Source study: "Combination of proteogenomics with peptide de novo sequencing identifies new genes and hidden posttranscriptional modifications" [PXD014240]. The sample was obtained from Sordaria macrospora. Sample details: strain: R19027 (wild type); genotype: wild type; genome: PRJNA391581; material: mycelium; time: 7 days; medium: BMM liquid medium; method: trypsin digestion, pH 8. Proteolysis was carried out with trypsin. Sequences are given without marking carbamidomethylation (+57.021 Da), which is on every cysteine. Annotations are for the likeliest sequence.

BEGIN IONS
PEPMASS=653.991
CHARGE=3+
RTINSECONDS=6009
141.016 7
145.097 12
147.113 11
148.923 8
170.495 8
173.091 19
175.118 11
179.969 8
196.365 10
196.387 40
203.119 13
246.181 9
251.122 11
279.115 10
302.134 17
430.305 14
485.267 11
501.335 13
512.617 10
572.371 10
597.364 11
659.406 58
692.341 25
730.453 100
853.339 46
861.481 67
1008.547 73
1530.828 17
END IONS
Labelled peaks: a2 145.097, y1 147.113, b2 173.091, y2 246.181, int(FM-CO) 251.122, int(FM) 279.115, b3 302.134, y4 430.305, y5 501.335, y6 572.371, y7 659.406, y8 730.453, b8 853.339, y9 861.481, y10 1008.547
Putative peptide: TAEMYDAAVFMASAAALVK (confidence 0.99)
Modifications: none; Elemental formula: C87H138N20O27S2; Theoretical neutral mass: 1958.9482 Da; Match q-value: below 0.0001; Organism: Sordaria macrospora; Observed mass: 1958.951 Da; Order not fixed by the main ion series: T1-A2, M4-A8, A16-L17